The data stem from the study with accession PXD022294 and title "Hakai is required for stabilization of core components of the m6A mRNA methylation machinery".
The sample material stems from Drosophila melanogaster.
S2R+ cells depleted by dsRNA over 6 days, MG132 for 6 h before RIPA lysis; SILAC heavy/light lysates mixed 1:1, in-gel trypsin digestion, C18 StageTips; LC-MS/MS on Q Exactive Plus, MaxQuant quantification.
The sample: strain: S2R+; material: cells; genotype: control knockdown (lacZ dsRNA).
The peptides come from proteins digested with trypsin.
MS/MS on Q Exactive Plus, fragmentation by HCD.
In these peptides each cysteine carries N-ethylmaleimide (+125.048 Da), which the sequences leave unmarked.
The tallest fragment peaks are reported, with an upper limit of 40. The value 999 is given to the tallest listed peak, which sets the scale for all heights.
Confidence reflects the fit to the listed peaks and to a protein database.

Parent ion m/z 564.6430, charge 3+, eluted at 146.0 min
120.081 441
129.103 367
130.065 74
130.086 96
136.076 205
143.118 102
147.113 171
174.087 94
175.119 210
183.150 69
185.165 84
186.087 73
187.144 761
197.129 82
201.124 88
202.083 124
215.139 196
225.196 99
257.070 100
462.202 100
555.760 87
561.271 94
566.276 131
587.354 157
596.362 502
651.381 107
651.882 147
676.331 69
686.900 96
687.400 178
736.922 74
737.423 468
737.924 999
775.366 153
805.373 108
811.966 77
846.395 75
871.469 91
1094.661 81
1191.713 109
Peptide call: NSNANPPTFFLTLKK
ID confidence: very likely
Mods: none
Molecular formula: C78H122N20O22
Precursor error: +1.7 ppm
Matched intensity: 30%
Cleavages seen: 4 of 14
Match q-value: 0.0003
Residues whose order the peaks leave open: N1-S2, N3-N5, P7-K14
Assigned peaks:
| m/z | ion |
|---|---|
| 596.362 | y10²⁺ |
| 120.081 | Imm-F |
| 129.103 | y1-H2O |
| 147.113 | y1 |
| 587.354 | y10-H2O²⁺ |
| 202.083 | b2 |
| 1191.713 | y10 |
| 130.086 | y1-NH3 |
| 174.087 | a2 |
| 1094.661 | y9 |
| 736.922 | y13-H2O²⁺ |